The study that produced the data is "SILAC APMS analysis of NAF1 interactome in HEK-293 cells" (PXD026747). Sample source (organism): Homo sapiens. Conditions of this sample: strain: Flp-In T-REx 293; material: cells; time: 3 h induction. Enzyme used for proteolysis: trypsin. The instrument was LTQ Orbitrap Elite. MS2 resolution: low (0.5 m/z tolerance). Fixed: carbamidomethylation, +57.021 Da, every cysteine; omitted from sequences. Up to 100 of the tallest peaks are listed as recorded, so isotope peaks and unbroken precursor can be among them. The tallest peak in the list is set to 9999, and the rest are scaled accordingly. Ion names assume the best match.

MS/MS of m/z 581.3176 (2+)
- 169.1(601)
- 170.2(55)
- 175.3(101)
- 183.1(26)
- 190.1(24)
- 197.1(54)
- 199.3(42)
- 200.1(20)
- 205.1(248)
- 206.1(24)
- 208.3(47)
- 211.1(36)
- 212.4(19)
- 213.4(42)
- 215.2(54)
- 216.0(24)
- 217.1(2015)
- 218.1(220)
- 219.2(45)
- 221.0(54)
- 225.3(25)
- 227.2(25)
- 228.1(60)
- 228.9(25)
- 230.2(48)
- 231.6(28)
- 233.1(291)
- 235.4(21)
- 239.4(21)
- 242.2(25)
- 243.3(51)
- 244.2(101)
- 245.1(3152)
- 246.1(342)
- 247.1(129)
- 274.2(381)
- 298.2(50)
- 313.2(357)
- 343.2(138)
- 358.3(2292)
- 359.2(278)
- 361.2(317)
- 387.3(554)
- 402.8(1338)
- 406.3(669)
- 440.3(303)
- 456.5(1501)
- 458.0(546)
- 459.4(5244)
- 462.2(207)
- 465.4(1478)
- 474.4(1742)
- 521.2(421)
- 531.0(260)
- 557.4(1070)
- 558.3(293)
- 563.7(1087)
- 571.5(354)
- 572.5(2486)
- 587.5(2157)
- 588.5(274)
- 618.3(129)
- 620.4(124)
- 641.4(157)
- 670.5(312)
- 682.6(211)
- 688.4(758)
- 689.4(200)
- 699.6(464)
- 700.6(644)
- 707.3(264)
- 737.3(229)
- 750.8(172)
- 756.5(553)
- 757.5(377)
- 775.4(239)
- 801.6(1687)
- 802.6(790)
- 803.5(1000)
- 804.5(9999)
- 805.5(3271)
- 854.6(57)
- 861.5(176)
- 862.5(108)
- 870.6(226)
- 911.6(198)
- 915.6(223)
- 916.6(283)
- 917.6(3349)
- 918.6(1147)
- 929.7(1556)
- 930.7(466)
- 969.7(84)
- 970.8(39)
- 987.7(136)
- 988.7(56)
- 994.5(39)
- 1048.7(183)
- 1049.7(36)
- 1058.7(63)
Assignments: 406.3 y4, 707.3 y6, 804.5 y7, 402.8 y7++, 917.6 y8, 459.4 y8++, 245.1 b2, 358.3 b3, 756.5 b6, 217.1 a2, 572.5 precursor-H2O++, 359.2 b3 isotope, 805.5 y7 isotope, 918.6 y8 isotope
Proposed peptide: IMLPWDPTGK[+4.0251] (prob. 0.99)
Modified residues: a SILAC label on K10
Chemical formula: C54H80[2H]4N12O14S
Error: +0.4 ppm
Share of listed intensity explained: 56%
Cleavages seen: 4 of 9
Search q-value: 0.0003
Protein match: Small ribosomal subunit protein uS3 (RPS3, P23396)
Position in protein: 188-197
Species: Homo sapiens
Measured neutral mass: 1160.621 Da